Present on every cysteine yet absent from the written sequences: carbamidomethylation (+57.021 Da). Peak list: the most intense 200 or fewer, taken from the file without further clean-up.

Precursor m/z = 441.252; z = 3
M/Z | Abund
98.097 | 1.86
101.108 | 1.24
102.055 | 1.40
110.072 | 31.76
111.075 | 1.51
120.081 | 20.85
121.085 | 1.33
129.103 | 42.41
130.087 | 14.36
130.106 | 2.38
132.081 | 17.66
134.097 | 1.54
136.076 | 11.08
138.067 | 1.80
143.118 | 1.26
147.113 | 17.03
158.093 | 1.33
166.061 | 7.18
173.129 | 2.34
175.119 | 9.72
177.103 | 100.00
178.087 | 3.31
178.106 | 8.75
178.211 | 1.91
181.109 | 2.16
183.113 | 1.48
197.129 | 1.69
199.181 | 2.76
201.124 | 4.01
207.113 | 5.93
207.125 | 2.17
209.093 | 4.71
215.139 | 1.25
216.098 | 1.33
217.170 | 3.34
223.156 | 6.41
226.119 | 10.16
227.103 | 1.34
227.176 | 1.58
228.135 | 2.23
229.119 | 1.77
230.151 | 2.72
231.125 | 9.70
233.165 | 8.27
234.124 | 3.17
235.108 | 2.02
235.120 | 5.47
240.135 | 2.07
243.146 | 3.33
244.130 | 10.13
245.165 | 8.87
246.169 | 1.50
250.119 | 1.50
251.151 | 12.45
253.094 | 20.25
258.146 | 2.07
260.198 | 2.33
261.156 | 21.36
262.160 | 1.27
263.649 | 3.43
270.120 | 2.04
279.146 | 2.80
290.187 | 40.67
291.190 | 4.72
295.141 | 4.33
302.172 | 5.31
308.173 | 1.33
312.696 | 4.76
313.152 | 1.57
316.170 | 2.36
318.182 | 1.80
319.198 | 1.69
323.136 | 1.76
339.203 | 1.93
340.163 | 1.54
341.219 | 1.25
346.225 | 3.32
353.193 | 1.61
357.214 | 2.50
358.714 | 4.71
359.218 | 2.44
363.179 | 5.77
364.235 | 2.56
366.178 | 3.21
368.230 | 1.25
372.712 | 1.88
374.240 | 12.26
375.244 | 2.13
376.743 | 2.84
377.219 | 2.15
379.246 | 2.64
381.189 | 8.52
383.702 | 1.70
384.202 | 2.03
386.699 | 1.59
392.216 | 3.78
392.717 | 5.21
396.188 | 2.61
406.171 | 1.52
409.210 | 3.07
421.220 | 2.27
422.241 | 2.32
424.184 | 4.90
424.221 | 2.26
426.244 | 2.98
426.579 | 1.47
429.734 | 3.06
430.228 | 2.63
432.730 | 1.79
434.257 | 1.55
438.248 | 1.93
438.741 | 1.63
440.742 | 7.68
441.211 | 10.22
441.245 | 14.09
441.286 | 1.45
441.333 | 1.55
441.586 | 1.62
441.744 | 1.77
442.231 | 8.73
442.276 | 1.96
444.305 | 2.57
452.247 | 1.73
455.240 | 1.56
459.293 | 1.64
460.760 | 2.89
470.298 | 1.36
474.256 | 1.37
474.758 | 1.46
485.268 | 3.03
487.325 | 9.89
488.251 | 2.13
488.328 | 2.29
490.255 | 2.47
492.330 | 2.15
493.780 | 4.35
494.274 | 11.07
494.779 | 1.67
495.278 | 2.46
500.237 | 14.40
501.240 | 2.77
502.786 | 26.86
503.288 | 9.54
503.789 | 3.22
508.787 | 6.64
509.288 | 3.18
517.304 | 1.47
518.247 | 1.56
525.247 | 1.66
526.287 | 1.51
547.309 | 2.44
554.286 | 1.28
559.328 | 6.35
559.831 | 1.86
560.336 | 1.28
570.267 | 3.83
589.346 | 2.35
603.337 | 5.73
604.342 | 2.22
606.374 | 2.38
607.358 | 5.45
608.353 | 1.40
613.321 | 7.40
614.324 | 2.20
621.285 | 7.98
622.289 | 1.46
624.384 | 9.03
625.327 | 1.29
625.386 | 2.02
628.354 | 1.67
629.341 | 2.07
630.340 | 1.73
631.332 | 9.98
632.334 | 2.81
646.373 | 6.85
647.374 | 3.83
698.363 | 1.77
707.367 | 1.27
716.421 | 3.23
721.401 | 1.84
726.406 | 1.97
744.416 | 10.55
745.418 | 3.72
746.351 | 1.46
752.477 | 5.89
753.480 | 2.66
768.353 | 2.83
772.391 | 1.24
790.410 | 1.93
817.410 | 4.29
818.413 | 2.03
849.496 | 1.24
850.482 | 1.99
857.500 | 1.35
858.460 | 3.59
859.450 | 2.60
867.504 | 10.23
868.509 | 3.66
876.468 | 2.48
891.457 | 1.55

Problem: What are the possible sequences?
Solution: (+42.01)-ARNAHDKLLNK
Match probability: 0.90
Other contenders: (+42.01)-ARNADHKLLNK - 0.10
These differ by one swap of neighbours.

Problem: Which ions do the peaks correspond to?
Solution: 147.113: y1 | 261.156: y2 | 374.240: y3 | 487.325: y4 | 867.504: y7 | 434.257: y7^2 | 384.202: b3 | 455.240: b4 | 474.758: b8^2 | 129.103: y1-H2O | 130.087: y1-NH3 | 243.146: y2-H2O | 244.130: y2-NH3 | 357.214: y3-NH3 | 470.298: y4-NH3 | 849.496: y7-H2O | 850.482: y7-NH3 | 817.410: b7-H2O | 409.210: b7-H2O^2 | 441.245: p^3 | 101.108: immonium K | 110.072: immonium H | 111.075: immonium H M+1 | 130.106: y1-H2O M+1 | 262.160: y2 M+1 | 375.244: y3 M+1 | 441.586: p^3 M+1 | 488.328: y4 M+1 | 818.413: b7-H2O M+1 | 868.509: y7 M+1

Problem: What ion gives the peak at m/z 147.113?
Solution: The identity of the m/z 147.113 peak is y1: the last residue (K), charge 1+.

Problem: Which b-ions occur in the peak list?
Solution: b3, b4 and b8.

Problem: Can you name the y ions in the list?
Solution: y1, y2, y3, y4 and y7.